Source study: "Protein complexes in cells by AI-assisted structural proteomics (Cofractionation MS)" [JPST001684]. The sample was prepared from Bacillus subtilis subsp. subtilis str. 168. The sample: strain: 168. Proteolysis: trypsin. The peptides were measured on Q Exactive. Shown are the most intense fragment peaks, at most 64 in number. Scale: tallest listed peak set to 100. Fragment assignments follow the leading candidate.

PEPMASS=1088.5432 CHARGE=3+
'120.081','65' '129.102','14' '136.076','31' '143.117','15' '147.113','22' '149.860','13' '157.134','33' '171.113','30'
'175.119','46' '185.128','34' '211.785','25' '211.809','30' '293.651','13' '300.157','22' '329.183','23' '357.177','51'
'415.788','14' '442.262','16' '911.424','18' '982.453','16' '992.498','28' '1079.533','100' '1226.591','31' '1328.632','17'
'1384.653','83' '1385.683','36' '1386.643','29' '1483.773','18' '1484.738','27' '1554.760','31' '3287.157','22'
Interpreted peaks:
mz,ion
175.12,y1 +R
992.50,y8
1079.53,y9 +S
1226.59,y10 +F
1384.65,y12 +GT
1554.76,y14 +AV
185.13,b2 +IA
300.16,b3 +D
357.18,b4 +G
157.13,a2
329.18,a4
143.12,int. GI-CO
171.11,int. GI
120.08,immonium F
Top candidate: IADGIESIPEHTEGFIAVGTFSDEELAFLR
Chance of being right: 90%
Modifications: none
Monoisotopic mass: 3262.6034 Da
Precursor mass error: +1.3 ppm
Intensity explained: 62%
Protein match: HTH-type transcriptional regulator GanR (ganR, O07008)
Location: 99-128
Protein's organism: Bacillus subtilis